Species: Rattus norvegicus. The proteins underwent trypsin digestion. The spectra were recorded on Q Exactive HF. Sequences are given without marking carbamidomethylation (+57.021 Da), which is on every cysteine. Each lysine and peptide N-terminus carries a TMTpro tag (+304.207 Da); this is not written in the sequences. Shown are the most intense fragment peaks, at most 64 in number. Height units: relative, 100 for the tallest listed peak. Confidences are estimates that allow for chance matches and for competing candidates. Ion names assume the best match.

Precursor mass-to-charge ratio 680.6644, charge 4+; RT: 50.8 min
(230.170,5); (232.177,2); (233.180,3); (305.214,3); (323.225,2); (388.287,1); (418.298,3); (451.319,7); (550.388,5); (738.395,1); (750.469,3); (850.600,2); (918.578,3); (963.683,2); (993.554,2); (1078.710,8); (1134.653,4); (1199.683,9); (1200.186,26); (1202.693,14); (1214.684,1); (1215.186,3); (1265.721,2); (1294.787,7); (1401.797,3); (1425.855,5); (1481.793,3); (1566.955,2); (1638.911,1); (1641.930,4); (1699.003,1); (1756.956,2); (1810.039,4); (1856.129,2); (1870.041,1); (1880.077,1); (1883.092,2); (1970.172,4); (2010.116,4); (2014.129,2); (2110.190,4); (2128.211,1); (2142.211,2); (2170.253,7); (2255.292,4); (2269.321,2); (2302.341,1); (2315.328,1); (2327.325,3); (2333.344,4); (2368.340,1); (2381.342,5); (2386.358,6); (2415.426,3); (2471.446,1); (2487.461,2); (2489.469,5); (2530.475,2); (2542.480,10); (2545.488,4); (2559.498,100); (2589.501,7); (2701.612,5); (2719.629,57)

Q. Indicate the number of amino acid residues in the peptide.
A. Residue count: 13.

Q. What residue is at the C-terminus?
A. That is lysine (K).

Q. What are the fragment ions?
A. 451.319 [y1]; 550.388 [y2]; 750.469 [y4]; 993.554 [y6]; 1425.855 [y7]; 1641.930 [y9]; 1756.956 [y10]; 1870.041 [y11]; 2302.341 [y12]; 418.298 [b1]; 850.600 [b2]; 963.683 [b3]; 1078.710 [b4]; 1294.787 [b6]; 1856.129 [b8]; 1970.172 [b9]; 2170.253 [b11]; 2269.321 [b12]; 2719.629 [parent]; 305.214 [whole tag]

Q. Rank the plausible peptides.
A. LKIDTDKENAEVK, probability 0.99